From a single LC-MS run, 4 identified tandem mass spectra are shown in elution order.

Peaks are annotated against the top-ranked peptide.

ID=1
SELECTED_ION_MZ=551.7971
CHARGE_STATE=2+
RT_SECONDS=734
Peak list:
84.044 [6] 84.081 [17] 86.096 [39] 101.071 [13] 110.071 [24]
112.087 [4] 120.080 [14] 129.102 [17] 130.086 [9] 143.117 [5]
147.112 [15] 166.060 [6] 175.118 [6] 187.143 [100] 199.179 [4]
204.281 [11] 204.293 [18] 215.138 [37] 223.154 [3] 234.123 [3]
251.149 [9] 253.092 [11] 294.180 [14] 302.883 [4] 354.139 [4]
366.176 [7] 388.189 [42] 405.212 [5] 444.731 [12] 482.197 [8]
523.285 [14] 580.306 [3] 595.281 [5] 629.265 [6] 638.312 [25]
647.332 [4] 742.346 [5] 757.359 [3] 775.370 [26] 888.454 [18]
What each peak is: y1 = 147.112 | y2 = 294.180 | y4 = 523.285 | y5 = 638.312 | y6 = 775.370 | y6^2+ = 388.189 | y7 = 888.454 | y7^2+ = 444.731 | b2 = 215.138 | b5 = 580.306 | b7^2+ = 405.212 | y1-H2O = 129.102 | y1-NH3 = 130.086 | y6-H2O = 757.359 | a2 = 187.143 | internal IH-CO = 223.154 | internal IH = 251.149 | internal HD = 253.092 | internal HDT = 354.139 | internal IHD = 366.176 | internal HDTQ = 482.197 | Q-NH3 immonium = 84.044 | K-NH3 immonium = 84.081 | L/I immonium = 86.096 | Q immonium = 101.071 | H immonium = 110.071 | F immonium = 120.080
Matches:
#1 TIIHDTQFK [confident]
Elemental formula: C50H79N13O15 | Precursor error: -2.0 ppm

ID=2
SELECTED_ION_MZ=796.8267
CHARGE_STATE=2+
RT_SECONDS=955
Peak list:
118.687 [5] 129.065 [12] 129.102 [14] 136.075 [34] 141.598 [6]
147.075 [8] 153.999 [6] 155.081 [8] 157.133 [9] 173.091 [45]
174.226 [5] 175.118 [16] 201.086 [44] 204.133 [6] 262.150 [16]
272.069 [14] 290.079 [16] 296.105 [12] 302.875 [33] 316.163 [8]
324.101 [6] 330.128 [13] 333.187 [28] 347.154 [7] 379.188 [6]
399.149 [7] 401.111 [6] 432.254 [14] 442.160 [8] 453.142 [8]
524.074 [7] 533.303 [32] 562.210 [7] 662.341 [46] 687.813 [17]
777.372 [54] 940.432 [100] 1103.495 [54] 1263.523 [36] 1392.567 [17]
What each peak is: y1 = 175.118 | y2 = 262.150 | y3 = 333.187 | y4 = 432.254 | y5 = 533.303 | y6 = 662.341 | y7 = 777.372 | y8 = 940.432 | y9 = 1103.495 | y10 = 1263.523 | y11 = 1392.567 | b2 = 201.086 | b3 = 330.128 | y3-NH3 = 316.163 | a2 = 173.091 | internal EC(cam)-H2O = 272.069 | internal EC(cam) = 290.079 | internal C(cam)Y-CO = 296.105 | internal C(cam)Y = 324.101 | internal YYD = 442.160 | internal EC(cam)Y = 453.142 | Y immonium = 136.075
Matches:
#1 AEEC(cam)YYDETVASR [confident]
Elemental formula: C66H97N17O27S | Precursor error: -4.5 ppm

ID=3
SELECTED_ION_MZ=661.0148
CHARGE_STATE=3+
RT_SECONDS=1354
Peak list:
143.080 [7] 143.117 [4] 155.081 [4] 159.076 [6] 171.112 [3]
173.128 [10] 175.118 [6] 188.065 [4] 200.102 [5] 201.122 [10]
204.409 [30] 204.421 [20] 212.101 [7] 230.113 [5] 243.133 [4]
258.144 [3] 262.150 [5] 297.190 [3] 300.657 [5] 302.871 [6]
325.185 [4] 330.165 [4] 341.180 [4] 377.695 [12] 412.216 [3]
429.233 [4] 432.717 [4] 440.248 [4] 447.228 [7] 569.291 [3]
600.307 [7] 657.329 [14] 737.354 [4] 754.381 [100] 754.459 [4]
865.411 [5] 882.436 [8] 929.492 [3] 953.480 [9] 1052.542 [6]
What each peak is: y1 = 175.118 | y6 = 600.307 | y6^2+ = 300.657 | y7 = 657.329 | y8 = 754.381 | y8^2+ = 377.695 | y9 = 882.436 | y10 = 953.480 | y11 = 1052.542 | b2 = 143.080 | b3 = 230.113 | b10 = 929.492 | y4-NH3^2+ = 200.102 | y8-NH3 = 737.354 | y9-NH3 = 865.411 | y9-H2O^2+ = 432.717 | b3-H2O = 212.101 | b4-H2O = 325.185 | b5-H2O = 412.216 | internal AV-CO = 143.117 | internal PG = 155.081 | internal AS = 159.076 | internal AV = 171.112 | internal SI-CO = 173.128 | internal SI = 201.122 | internal LE = 243.133 | internal SAV = 258.144 | internal SLE = 330.165 | internal VSLE = 429.233
Matches:
#1 AASISAVSLEVAQPGPSSGPR [fairly confident]
Elemental formula: C84H141N25O30 | Precursor error: -2.5 ppm

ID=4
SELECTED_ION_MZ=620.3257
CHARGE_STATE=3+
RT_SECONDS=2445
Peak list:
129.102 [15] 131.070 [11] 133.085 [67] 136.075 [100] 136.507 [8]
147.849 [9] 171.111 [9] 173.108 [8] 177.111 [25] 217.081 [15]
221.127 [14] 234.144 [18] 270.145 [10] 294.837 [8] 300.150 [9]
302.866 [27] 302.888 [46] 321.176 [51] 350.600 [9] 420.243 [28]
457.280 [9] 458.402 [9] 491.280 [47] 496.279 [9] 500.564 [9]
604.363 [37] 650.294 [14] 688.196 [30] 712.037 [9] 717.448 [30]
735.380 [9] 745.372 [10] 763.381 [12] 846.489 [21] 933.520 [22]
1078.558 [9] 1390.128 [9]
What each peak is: y2 = 234.144 | y3 = 321.176 | y4 = 420.243 | y5 = 491.280 | y6 = 604.363 | y7 = 717.448 | y8 = 846.489 | y9 = 933.520 | b6 = 650.294 | b7 = 763.381 | y1-H2O = 129.102 | b7-H2O = 745.372 | a2 = 221.127 | a7 = 735.380 | internal IG = 171.111 | internal SE = 217.081 | Y immonium = 136.075
Matches:
#1 FTC(cam)IGALYSELLAVSSK [confident]
Elemental formula: C84H135N19O26S | Precursor error: +0.3 ppm

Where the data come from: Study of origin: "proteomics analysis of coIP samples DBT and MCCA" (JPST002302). The sample under study is from Mus musculus. Sample conditions: genotype: wild type; treatment: anti-DBT antibody pull-down. Proteins were subjected to digestion with trypsin. Fragmentation: HCD; instrument: Q Exactive.